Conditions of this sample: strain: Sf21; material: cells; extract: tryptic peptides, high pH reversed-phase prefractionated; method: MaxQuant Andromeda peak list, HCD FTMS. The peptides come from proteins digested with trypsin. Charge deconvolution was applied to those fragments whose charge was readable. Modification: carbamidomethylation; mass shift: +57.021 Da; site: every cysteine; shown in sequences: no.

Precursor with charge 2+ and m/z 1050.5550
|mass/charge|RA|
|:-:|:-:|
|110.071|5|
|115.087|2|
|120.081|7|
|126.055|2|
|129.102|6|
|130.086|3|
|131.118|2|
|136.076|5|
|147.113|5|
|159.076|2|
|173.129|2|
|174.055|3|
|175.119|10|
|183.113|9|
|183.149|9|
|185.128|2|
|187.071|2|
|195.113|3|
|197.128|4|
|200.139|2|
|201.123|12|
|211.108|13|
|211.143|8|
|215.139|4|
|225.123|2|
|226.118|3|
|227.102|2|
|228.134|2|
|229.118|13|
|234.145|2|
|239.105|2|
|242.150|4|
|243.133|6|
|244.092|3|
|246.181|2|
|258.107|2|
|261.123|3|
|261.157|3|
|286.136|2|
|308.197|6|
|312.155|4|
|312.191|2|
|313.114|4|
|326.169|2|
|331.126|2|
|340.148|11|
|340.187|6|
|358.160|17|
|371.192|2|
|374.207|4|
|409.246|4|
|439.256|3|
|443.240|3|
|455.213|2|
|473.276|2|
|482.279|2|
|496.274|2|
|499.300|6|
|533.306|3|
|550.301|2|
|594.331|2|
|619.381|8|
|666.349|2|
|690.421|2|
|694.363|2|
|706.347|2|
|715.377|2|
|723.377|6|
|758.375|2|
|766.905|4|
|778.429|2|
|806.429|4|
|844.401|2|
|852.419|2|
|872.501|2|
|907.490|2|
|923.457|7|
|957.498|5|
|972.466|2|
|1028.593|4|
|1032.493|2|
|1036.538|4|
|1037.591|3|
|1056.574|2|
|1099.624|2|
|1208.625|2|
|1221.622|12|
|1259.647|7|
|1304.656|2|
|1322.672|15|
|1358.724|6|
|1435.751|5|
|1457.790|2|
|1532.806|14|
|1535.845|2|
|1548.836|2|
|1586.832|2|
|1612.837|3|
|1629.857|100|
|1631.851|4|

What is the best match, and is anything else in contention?
EVELPPITGQLAEW(+3.99)GSLTR, probability 90%

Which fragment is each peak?
175.119 [y1], 533.306 [y5], 723.377 [y6], 852.419 [y7], 923.457 [y8], 1036.538 [y9], 1221.622 [y11], 1322.672 [y12], 1435.751 [y13], 1532.806 [y14], 766.905 [y14++], 1629.857 [y15], 229.118 [b2], 358.160 [b3], 778.429 [b7], 706.347 [y6-NH3], 1304.656 [y12-H2O], 1612.837 [y15-NH3], 806.429 [y15-H2O++], 211.108 [b2-H2O], 340.148 [b3-H2O], 201.123 [a2], 159.076 [int(TG)], 183.149 [int(LP-CO)], 185.128 [int(LA)], 195.113 [int(PP)], 197.128 [int(IT-H2O)], 211.143 [int(LP)], 215.139 [int(IT)], 225.123 [int(EL-H2O)], 242.150 [int(QL)], 243.133 [int(EL)], 308.197 [int(LPP)], 312.191 [int(PIT)], 340.187 [int(ELP)], 409.246 [int(PPIT)], 439.256 [int(VELP)], 594.331 [int(PPITGQ)]

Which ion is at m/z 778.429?
The peak at m/z 778.429 is the ion b7, which here means the first 7 residues (EVELPPI), charge 1+.

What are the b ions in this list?
b2, b3 and b7.